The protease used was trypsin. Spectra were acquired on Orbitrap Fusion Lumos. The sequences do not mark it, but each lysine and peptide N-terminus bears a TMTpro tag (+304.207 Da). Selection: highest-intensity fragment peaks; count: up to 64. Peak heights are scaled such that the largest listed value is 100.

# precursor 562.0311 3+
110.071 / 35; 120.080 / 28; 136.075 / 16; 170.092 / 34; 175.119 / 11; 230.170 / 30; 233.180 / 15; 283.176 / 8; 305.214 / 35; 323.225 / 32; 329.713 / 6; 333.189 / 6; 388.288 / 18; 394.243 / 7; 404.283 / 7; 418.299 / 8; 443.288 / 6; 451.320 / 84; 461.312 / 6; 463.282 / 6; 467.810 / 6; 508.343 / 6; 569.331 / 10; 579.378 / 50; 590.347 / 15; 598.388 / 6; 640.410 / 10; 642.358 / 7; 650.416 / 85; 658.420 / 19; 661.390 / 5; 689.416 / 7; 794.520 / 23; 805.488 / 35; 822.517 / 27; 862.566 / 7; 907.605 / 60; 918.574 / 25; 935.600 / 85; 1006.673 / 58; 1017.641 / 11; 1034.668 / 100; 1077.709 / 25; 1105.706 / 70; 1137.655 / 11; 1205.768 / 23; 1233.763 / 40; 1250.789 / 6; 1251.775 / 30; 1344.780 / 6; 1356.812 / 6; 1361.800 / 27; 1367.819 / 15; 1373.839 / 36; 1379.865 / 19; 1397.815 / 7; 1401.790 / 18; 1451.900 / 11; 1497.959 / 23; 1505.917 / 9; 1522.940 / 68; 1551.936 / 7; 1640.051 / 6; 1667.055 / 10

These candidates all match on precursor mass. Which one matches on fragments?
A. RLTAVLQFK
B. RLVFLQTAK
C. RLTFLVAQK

C, i.e. RLTFLVAQK. b and y ions that find a matching peak: 4 for A, 3 for B and 10 for C.

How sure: very high
Matched peaks: imm(F) 120.080 | tag ion 305.214 | b3-NH3++ 329.713 | y1 451.320 | b1 461.312 | y2 579.378 | y3 650.416 | b3-NH3 658.420 | a4 794.520 | b4-NH3 805.488 | b4 822.517 | y5 862.566 | a5 907.605 | b5-NH3 918.574 | b5 935.600 | a6 1006.673 | b6-NH3 1017.641 | b6 1034.668 | a7 1077.709 | b7 1105.706 | y8-H2O 1205.768 | b8 1233.763